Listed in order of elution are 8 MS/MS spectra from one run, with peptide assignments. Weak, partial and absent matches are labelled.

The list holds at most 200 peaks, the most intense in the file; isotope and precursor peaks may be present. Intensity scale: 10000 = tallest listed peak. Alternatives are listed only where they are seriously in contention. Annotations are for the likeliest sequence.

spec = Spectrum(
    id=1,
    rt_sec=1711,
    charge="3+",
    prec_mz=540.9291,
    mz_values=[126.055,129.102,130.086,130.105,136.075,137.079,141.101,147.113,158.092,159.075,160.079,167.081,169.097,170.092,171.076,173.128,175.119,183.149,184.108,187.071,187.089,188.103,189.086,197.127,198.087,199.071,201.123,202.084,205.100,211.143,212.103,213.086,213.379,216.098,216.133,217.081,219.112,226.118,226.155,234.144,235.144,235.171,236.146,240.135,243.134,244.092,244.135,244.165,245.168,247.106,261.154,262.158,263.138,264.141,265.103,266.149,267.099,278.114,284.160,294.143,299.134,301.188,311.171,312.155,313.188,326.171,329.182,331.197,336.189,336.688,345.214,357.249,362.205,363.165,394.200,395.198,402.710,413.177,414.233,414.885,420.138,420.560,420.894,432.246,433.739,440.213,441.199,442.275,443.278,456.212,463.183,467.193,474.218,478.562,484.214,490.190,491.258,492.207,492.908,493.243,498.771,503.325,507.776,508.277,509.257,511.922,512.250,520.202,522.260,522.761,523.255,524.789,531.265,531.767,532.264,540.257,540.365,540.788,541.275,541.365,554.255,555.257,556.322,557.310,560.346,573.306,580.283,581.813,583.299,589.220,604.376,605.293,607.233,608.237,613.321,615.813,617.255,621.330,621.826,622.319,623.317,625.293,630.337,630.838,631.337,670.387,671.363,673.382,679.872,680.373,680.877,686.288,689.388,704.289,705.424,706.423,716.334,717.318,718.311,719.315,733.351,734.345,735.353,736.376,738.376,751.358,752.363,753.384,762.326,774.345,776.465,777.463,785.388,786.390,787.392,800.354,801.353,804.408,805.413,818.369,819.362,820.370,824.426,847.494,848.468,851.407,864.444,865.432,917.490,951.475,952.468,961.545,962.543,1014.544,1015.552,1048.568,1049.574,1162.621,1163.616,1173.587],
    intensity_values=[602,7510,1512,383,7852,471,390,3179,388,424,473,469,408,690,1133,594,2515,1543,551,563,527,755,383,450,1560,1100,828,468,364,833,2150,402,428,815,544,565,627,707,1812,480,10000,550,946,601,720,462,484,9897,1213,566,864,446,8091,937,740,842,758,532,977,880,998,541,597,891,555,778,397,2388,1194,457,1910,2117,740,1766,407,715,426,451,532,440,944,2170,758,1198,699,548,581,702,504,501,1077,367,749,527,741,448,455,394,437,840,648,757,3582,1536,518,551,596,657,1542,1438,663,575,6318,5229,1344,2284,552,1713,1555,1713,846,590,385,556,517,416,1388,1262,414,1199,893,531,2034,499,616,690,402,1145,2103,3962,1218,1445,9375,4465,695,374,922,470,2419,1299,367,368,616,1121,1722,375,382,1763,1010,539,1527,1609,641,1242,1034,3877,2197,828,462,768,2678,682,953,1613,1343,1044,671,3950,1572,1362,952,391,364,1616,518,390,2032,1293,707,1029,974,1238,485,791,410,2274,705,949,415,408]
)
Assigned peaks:
147.113: y1
234.144: y2
331.197: y3
432.246: y4
689.388: y6
804.408: y7
402.710: y7^2
917.490: y8
1014.544: y9
507.776: y9^2
615.813: y11^2
492.908: y13^3
511.922: y14^3
492.207: b5
607.233: b6
704.289: b7
129.102: y1-H2O
130.086: y1-NH3
216.133: y2-H2O
313.188: y3-H2O
414.233: y4-H2O
336.189: y6-H2O^2
498.771: y9-H2O^2
589.220: b6-H2O
136.075: imm Y
130.105: y1-H2O 13C
137.079: imm Y 13C
336.688: y6-H2O^2 13C
508.277: y9^2 13C
608.237: b6 13C
805.413: y7 13C
1015.552: y9 13C
Likeliest peptide: SGT(-18.01)YTDPIDEKTPSK - 40% or S(-18.01)GTYTDPIDEKTPSK - 40%

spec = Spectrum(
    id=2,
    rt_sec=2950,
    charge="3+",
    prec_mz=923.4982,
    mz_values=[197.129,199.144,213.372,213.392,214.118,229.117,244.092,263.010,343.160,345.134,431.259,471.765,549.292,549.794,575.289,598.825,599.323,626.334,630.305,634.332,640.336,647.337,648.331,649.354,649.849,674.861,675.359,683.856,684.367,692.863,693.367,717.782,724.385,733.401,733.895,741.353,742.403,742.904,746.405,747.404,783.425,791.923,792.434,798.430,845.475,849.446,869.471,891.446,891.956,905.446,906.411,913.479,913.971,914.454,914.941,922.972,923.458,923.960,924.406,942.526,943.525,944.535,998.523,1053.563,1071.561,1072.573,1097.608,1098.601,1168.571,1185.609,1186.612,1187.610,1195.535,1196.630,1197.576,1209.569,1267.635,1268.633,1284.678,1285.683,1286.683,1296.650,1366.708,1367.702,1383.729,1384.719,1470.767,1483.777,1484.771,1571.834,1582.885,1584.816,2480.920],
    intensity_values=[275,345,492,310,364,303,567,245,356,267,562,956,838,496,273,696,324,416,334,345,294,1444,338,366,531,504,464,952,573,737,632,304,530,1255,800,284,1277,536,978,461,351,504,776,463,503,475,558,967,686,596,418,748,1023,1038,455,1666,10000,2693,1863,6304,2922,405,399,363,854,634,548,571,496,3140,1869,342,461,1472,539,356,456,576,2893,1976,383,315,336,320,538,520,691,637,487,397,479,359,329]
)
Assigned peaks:
431.259: y4
647.337: y6
746.405: y7
845.475: y8
942.526: y9
471.765: y9^2
1071.561: y10
1185.609: y11
1284.678: y12
1383.729: y13
1470.767: y14
1571.834: y15
798.430: b7
869.471: b8
998.523: b9
549.292: b10^2
1196.630: b11
598.825: b11^2
649.354: b12^2
692.863: b13^2
1483.777: b14
742.403: b14^2
1582.885: b15
791.923: b15^2
913.479: b17^2
630.305: y6-NH3
1053.563: y10-H2O
1168.571: y11-NH3
1267.635: y12-NH3
634.332: y12-NH3^2
640.336: b12-H2O^2
1366.708: b13-H2O
683.856: b13-H2O^2
684.367: b13-NH3^2
733.401: b14-H2O^2
783.425: b15-NH3^2
197.129: int(PV)
199.144: int(VV)
214.118: int(VN)
229.117: int(VE)
244.092: int(NE)
343.160: int(VNE)
549.794: b10^2 13C
599.323: b11^2 13C
693.367: b13^2 13C
742.904: b14^2 13C
747.404: y7 13C
943.525: y9 13C
944.535: y9 13C2
1072.573: y10 13C
1186.612: y11 13C
1187.610: y11 13C2
1268.633: y12-NH3 13C
1285.683: y12 13C
1286.683: y12 13C2
1367.702: b13-H2O 13C
1484.771: b14 13C
Likeliest peptide: KKESPVEAEVVTSVVNEPVVTDNAVK selected as M+1 - 99%
Calculated mass: 2766.4651 Da
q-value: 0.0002

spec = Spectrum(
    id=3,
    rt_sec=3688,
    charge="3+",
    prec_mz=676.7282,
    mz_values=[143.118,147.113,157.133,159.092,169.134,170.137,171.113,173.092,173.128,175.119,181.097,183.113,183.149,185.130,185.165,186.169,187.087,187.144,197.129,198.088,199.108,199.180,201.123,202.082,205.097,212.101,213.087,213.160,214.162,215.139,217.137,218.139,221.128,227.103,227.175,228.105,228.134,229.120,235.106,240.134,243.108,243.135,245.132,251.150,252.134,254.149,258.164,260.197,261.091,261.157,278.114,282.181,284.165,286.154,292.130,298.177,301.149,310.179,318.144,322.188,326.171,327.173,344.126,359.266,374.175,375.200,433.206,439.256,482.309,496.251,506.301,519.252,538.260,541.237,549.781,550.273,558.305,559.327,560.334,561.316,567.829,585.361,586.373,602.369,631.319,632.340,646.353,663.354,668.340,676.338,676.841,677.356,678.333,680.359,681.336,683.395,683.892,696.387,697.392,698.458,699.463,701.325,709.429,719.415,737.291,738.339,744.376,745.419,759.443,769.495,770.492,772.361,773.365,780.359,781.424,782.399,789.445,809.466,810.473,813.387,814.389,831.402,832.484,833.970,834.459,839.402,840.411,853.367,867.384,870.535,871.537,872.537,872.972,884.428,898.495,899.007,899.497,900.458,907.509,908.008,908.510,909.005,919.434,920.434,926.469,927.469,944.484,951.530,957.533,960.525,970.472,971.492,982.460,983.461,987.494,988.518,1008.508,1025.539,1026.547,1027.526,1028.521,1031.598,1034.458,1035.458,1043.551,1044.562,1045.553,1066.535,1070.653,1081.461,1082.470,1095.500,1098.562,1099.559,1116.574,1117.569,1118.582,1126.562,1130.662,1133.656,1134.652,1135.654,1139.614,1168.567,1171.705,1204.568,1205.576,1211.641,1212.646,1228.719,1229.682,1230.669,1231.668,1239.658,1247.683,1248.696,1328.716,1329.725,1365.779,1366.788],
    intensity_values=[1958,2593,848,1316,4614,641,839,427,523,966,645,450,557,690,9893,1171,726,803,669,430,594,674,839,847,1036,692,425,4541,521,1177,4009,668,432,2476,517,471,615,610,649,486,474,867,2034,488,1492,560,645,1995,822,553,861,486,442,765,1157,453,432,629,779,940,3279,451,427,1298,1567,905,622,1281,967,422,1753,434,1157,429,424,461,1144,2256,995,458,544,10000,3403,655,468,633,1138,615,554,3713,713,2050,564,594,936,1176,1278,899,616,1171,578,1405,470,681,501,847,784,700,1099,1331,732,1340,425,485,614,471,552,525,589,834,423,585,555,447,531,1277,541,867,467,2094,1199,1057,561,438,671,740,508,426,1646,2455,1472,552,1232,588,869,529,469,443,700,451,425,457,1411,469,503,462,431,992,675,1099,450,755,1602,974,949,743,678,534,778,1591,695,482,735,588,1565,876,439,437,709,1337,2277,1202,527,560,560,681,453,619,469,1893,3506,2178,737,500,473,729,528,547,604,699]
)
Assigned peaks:
147.113: y1
260.197: y2
359.266: y3
585.361: y5
698.458: y6
769.495: y7
870.535: y8
1070.653: y10
1171.705: y11
1228.719: y12
1365.779: y13
683.395: y13^2
833.970: y16^2
907.509: y17^2
213.160: b2
1043.551: b10
1328.716: b13
834.459: b16^2
898.495: y17-H2O^2
1025.539: b10-H2O
1239.658: b12-H2O
185.165: a2
282.181: int(AIP)
326.171: int(PEV)
439.256: int(IPEV)
186.169: a2 13C
214.162: b2 13C
327.173: int(PEV) 13C
683.892: y13^2 13C
699.463: y6 13C
770.492: y7 13C
871.537: y8 13C
872.537: y8 13C2
908.008: y17^2 13C
908.510: y17^2 13C2
909.005: y17^2 13C3
1026.547: b10-H2O 13C
1044.562: b10 13C
1329.725: b13 13C
1366.788: y13 13C
Likeliest peptide: IVFTSLHGTSITAIPEVLK selected as M+2 - 99%
Calculated mass: 2025.1510 Da
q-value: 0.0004

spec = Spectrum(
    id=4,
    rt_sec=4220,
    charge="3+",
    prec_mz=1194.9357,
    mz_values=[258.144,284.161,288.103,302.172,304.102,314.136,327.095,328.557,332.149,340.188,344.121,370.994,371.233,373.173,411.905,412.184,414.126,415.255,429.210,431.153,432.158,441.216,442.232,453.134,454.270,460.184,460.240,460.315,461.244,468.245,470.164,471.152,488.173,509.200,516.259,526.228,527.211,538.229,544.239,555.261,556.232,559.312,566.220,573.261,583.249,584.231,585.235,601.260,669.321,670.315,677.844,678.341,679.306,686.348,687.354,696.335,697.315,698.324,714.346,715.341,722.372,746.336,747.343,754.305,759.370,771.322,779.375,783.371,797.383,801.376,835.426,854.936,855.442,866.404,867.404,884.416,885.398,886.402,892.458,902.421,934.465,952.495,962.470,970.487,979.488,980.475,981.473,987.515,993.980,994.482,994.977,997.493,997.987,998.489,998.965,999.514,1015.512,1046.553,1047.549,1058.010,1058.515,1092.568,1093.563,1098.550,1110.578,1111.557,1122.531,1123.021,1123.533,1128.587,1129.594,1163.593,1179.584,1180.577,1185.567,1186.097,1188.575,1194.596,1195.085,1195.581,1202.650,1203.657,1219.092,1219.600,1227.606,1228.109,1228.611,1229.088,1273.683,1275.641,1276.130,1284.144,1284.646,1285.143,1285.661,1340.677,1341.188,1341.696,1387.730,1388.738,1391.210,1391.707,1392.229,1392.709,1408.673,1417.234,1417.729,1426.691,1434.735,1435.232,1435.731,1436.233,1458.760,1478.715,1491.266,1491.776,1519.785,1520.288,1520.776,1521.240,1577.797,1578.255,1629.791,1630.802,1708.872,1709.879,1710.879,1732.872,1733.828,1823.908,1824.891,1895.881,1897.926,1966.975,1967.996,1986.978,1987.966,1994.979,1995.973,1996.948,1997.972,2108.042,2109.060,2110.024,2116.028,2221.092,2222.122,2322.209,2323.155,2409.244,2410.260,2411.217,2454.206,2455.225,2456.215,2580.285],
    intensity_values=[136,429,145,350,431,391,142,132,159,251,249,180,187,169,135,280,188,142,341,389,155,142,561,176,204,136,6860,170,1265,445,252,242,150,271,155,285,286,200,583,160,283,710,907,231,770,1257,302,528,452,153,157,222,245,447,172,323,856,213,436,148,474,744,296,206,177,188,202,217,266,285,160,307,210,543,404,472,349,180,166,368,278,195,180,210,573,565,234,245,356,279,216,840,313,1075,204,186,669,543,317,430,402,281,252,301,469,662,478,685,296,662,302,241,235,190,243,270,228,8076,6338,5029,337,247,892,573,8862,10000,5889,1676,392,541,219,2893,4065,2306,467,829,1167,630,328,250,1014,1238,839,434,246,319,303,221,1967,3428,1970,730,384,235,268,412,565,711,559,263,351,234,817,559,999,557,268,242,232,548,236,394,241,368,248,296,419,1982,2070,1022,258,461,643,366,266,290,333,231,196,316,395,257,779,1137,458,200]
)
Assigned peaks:
460.240: y4
559.312: y5
722.372: y6
1046.553: y9
1202.650: y10
1273.683: y11
1387.730: y12
1458.760: y13
1708.872: y15
854.936: y15^2
1823.908: y16
1986.978: y17
993.980: y17^2
1058.010: y18^2
1122.531: y19^2
2454.206: y21
1227.606: y21^2
1284.144: y22^2
1340.677: y23^2
1391.210: y24^2
1434.735: y25^2
1491.266: y26^2
1519.785: y27^2
258.144: b3
429.210: b5
544.239: b6
601.260: b7
714.346: b8
801.376: b9
902.421: b10
1015.512: b11
1128.587: b12
442.232: y4-H2O
1219.092: y21-NH3^2
1275.641: y22-NH3^2
412.184: b5-NH3
526.228: b6-H2O
527.211: b6-NH3
583.249: b7-H2O
584.231: b7-NH3
696.335: b8-H2O
697.315: b8-NH3
783.371: b9-H2O
884.416: b10-H2O
885.398: b10-NH3
997.493: b11-H2O
998.489: b11-NH3
1110.578: b12-H2O
1111.557: b12-NH3
1577.797: b16-H2O
573.261: a7
686.348: a8
987.515: a11
1188.575: precursor-H2O^3
1194.596: precursor^3
284.161: int(LST-H2O)
302.172: int(LST)
314.136: int(PES)
340.188: int(PLE)
344.121: int(GGND)
373.173: int(DGLS)
415.255: int(LSTI)
468.245: int(PLEQ)
746.336: int(PLEQYD)
461.244: y4 13C
585.235: b7-NH3 13C
687.354: a8 13C
698.324: b8-NH3 13C
747.343: int(PLEQYD) 13C
855.442: y15^2 13C
886.402: b10-NH3 13C
994.482: y17^2 13C
994.977: y17^2 13C2
1047.549: y9 13C
1058.515: y18^2 13C
1129.594: b12 13C
1203.657: y10 13C
1219.600: y21-NH3^2 13C
1228.109: y21^2 13C
1228.611: y21^2 13C2
1284.646: y22^2 13C
1285.143: y22^2 13C2
1341.188: y23^2 13C
1341.696: y23^2 13C2
1388.738: y12 13C
1391.707: y24^2 13C
1435.232: y25^2 13C
1435.731: y25^2 13C2
1436.233: y25^2 13C3
1491.776: y26^2 13C
1520.288: y27^2 13C
1709.879: y15 13C
1710.879: y15 13C2
1987.966: y17 13C
2455.225: y21 13C
2456.215: y21 13C2
Likeliest peptide: LSGGNDGLSTIIPLEQYDSYANARPNIYVPESK selected as M+1 - 99%
Calculated mass: 3580.7686 Da
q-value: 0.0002

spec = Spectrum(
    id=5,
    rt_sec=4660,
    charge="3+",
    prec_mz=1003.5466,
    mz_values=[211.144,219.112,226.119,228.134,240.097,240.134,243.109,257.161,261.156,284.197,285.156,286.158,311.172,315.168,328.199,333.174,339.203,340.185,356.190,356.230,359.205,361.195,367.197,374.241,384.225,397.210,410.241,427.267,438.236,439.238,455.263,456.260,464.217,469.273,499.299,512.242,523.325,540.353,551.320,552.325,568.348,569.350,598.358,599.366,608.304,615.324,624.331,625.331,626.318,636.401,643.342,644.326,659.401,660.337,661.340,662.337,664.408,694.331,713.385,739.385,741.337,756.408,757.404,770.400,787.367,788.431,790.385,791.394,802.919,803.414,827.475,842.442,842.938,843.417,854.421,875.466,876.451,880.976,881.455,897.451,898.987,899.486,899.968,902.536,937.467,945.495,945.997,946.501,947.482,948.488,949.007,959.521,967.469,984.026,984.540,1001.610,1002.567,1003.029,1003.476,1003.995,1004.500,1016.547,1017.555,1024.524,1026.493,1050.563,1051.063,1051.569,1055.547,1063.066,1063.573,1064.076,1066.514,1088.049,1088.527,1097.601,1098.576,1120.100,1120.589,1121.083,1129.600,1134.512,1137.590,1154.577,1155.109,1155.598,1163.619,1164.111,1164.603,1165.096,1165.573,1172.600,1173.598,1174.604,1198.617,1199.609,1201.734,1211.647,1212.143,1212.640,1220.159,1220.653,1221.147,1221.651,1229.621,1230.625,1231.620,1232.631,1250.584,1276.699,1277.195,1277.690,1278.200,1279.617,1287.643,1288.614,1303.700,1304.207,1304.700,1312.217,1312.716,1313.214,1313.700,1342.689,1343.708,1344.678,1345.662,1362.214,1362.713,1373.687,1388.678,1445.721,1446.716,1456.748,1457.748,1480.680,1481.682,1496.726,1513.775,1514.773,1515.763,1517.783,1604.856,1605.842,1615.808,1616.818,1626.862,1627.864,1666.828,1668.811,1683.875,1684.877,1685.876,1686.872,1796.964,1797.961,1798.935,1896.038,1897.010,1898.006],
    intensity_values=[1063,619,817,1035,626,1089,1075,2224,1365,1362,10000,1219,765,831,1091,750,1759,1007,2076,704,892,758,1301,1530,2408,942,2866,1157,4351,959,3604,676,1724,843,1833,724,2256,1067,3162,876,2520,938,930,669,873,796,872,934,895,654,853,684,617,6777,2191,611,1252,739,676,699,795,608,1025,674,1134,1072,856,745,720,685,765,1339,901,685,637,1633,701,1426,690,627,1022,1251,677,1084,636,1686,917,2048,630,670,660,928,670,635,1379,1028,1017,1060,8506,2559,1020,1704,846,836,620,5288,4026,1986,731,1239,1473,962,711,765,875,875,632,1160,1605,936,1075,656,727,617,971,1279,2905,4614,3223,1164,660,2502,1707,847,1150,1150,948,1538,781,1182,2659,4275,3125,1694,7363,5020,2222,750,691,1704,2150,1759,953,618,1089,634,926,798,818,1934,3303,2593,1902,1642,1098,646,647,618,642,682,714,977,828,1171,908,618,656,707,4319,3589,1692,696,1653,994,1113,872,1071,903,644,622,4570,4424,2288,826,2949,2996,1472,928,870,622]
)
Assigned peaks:
333.174: y3
464.217: y4
660.337: y6
788.431: y7
875.466: y8
438.236: y8^2
946.501: y9
1172.600: y11
1229.621: y12
615.324: y12^2
1342.689: y13
1456.748: y14
1513.775: y15
1626.862: y16
1683.875: y17
842.442: y17^2
1796.964: y18
898.987: y18^2
1896.038: y19
984.026: y20^2
1063.066: y22^2
1120.100: y23^2
1163.619: y24^2
1220.159: y25^2
1276.699: y26^2
1312.217: y27^2
285.156: b3
384.225: b4
455.263: b5
568.348: b6
315.168: y3-H2O
1154.577: y11-H2O
1496.726: y15-NH3
1666.828: y17-NH3
1155.109: y24-NH3^2
1211.647: y25-NH3^2
1303.700: y27-NH3^2
367.197: b4-NH3
551.320: b6-NH3
664.408: b7-NH3
257.161: a3
356.230: a4
427.267: a5
540.353: a6
228.134: int(NL)
284.197: int(LVA)
397.210: int(IGPE)
286.158: b3 13C
552.325: b6-NH3 13C
569.350: b6 13C
661.340: y6 13C
842.938: y17^2 13C
899.486: y18^2 13C
1063.573: y22^2 13C
1064.076: y22^2 13C2
1164.111: y24^2 13C
1164.603: y24^2 13C2
1165.096: y24^2 13C3
1173.598: y11 13C
1174.604: y11 13C2
1212.143: y25-NH3^2 13C
1212.640: y25-NH3^2 13C2
1220.653: y25^2 13C
1221.147: y25^2 13C2
1221.651: y25^2 13C3
1230.625: y12 13C
1231.620: y12 13C2
1232.631: y12 13C3
1277.195: y26^2 13C
1277.690: y26^2 13C2
1278.200: y26^2 13C3
1304.207: y27-NH3^2 13C
1304.700: y27-NH3^2 13C2
1312.716: y27^2 13C
1313.214: y27^2 13C2
1457.748: y14 13C
1514.773: y15 13C
1515.763: y15 13C2
1627.864: y16 13C
1684.877: y17 13C
1685.876: y17 13C2
1686.872: y17 13C3
1797.961: y18 13C
Likeliest peptide: GNLVAIISNGTAVLGLGNIGPEASKPVMEGK selected as M+2 - 95%
Calculated mass: 3005.6220 Da
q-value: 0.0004

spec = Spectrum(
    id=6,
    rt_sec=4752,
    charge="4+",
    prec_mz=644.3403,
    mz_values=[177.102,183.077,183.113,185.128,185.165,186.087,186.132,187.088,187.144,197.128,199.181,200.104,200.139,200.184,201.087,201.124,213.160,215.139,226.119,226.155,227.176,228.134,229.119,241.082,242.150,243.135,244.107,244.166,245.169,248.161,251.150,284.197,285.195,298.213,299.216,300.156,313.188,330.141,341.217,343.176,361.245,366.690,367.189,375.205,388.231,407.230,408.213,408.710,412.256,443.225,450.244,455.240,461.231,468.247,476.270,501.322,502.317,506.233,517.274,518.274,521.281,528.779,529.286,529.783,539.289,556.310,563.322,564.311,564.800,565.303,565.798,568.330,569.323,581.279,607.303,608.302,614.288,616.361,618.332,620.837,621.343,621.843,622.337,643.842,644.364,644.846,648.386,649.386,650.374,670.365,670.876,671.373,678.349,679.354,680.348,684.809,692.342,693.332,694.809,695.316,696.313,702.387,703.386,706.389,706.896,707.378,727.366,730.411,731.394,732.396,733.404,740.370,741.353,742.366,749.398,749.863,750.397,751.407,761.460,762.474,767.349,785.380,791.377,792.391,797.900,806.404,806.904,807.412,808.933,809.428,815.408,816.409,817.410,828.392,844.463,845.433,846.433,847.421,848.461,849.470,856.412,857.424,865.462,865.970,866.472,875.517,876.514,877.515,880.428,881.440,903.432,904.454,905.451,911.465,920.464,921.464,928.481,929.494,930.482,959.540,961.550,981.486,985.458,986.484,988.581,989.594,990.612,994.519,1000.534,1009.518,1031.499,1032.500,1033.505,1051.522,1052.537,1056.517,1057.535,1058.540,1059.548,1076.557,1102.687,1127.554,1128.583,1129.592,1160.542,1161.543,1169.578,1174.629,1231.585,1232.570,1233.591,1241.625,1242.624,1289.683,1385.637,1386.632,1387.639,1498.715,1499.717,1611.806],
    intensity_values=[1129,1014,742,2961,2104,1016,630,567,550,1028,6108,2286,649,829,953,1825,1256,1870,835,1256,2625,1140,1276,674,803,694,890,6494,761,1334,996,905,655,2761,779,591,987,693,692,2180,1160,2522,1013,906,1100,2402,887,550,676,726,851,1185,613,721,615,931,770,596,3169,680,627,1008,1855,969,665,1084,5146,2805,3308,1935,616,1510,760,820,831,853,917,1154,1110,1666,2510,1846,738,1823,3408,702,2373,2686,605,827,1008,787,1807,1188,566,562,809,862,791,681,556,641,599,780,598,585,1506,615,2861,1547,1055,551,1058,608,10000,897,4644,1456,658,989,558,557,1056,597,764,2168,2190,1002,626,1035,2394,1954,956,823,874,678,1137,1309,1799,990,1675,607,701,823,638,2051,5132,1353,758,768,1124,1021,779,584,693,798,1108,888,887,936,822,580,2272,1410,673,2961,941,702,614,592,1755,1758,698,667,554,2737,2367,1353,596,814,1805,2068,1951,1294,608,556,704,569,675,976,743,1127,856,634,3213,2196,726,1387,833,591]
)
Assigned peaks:
244.166: y2
407.230: y3
563.322: y5
749.398: y6
375.205: y6^2
848.461: y7
961.550: y8
844.463: y14^2
227.176: b2
284.197: b3
556.310: b6
692.342: b13^2
1611.806: b15
806.404: b15^2
226.155: y2-H2O
366.690: y6-NH3^2
468.247: b5-NH3
539.289: b6-NH3
981.486: b10-NH3
740.370: b14-NH3^2
199.181: a2
643.842: precursor^4
330.141: int(GSNA)
343.176: int(VWG)
200.184: a2 13C
245.169: y2 13C
367.189: y6-NH3^2 13C
750.397: y6 13C
751.407: y6 13C2
806.904: b15^2 13C
807.412: b15^2 13C2
849.470: y7 13C
Likeliest peptide: IIGSNAAEELRDNLDLVWGVYPK selected as M+2 - 98%
Calculated mass: 2571.3333 Da
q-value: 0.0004

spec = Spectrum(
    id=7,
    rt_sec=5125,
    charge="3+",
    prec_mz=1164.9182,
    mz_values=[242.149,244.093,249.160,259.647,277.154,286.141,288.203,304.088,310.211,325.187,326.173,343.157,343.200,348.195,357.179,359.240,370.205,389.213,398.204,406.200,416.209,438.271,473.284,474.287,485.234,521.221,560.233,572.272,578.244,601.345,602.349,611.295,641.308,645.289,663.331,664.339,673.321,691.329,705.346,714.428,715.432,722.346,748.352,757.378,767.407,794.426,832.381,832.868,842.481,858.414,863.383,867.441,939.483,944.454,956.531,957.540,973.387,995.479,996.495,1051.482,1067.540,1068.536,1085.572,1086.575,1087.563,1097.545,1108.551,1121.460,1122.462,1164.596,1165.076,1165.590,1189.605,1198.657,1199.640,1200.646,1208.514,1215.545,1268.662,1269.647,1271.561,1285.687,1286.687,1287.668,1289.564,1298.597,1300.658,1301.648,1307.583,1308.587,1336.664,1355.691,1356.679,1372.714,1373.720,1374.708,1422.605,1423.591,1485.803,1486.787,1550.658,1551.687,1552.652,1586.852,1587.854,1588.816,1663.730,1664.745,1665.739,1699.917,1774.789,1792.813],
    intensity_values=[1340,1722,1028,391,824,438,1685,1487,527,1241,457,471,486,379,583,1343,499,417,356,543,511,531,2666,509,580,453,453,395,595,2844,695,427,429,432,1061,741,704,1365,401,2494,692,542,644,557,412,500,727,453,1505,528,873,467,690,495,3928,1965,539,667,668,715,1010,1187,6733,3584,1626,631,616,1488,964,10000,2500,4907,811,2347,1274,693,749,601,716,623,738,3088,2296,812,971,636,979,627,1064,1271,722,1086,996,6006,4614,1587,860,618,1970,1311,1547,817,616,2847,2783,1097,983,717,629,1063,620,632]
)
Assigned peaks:
288.203: y2
359.240: y3
473.284: y4
601.345: y5
714.428: y6
842.481: y7
956.531: y8
1085.572: y9
1198.657: y10
1285.687: y11
1372.714: y12
1485.803: y13
1586.852: y14
1699.917: y15
277.154: b2
406.200: b3
521.221: b4
578.244: b5
691.329: b6
748.352: b7
863.383: b8
1121.460: b10
1208.514: b11
1307.583: b12
1422.605: b13
1550.658: b14
1663.730: b15
939.483: y8-NH3
1067.540: y9-H2O
1068.536: y9-NH3
1268.662: y11-NH3
1355.691: y12-NH3
560.233: b5-H2O
673.321: b6-H2O
1289.564: b12-H2O
1774.789: b16-NH3
249.160: a2
663.331: a6
242.149: int(QL)
244.093: int(DQ)
286.141: int(N(+0.98)GL)
325.187: int(QIT-H2O)
343.200: int(QIT)
357.179: int(DQL)
485.234: int(DQLQ)
474.287: y4 13C
602.349: y5 13C
664.339: a6 13C
715.432: y6 13C
957.540: y8 13C
1086.575: y9 13C
1122.462: b10 13C
1286.687: y11 13C
1308.587: b12 13C
1373.720: y12 13C
1587.854: y14 13C
1664.745: b15 13C
1665.739: b15 13C2
Likeliest peptide: LYEN(+0.98)GLGDEESVDQLQITLSSIENQLQNALR selected as M+2 - 90%
Calculated mass: 3489.7111 Da

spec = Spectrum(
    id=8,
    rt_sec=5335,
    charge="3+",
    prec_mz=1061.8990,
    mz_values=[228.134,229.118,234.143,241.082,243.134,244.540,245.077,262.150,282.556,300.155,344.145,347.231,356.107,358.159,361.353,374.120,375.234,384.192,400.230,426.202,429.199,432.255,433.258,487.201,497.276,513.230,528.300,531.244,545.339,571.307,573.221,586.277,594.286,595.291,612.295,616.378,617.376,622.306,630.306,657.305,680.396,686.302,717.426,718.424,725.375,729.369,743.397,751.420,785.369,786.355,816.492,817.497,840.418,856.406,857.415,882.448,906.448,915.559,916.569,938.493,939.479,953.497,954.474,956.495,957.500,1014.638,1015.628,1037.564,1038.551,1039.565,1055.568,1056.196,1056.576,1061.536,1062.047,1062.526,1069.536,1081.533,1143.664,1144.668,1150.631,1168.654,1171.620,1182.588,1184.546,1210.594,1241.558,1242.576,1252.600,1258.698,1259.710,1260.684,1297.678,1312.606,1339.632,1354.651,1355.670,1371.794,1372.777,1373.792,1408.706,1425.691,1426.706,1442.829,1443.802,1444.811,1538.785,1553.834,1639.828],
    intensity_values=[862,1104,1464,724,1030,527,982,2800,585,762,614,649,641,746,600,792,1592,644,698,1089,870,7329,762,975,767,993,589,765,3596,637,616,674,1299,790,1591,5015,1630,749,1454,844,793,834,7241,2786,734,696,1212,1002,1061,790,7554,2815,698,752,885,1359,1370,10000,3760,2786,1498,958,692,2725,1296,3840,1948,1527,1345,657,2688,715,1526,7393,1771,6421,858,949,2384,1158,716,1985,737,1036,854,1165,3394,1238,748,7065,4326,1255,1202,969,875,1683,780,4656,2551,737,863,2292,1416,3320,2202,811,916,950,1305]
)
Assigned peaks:
262.150: y2
375.234: y3
432.255: y4
545.339: y5
616.378: y6
717.426: y7
816.492: y8
915.559: y9
1014.638: y10
1143.664: y11
1258.698: y12
1371.794: y13
1442.829: y14
229.118: b2
531.244: b6
630.306: b7
743.397: b8
956.495: b10
1055.568: b11
1168.654: b12
1297.678: b13
400.230: y8-NH3^2
1553.834: y15-NH3
426.202: b5-H2O
513.230: b6-H2O
612.295: b7-H2O
725.375: b8-H2O
840.418: b9-NH3
938.493: b10-H2O
939.479: b10-NH3
1037.564: b11-H2O
1038.551: b11-NH3
1150.631: b12-H2O
1408.706: b14-H2O
228.134: int(IN)
243.134: int(LE)
245.077: int(ED)
300.155: int(ALD)
344.145: int(DEV)
356.107: int(EED-H2O)
358.159: int(LDE)
374.120: int(EED)
429.199: int(ALDE)
487.201: int(LEED)
433.258: y4 13C
617.376: y6 13C
718.424: y7 13C
817.497: y8 13C
916.569: y9 13C
957.500: b10 13C
1056.576: b11 13C
1144.668: y11 13C
1259.710: y12 13C
Likeliest peptide: EVGSASVINVVLEEDAQALDEVVVTALGISR selected as M+1 - 99%
Calculated mass: 3181.6718 Da
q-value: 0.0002

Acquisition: The sample comes from Maribacter sp. MAR_2009_72. Sample details: strain: MAR_2009_72 (DSM 29384); material: cells; medium: HaHa_100V with 0.3 g/L casamino acids; treatment: galactose; dose: 2 g/L; time: harvest at OD600 0.25. Peptides were produced with trypsin as the protease. The fragmentation method was HCD, and the measurements were made on Q Exactive HF.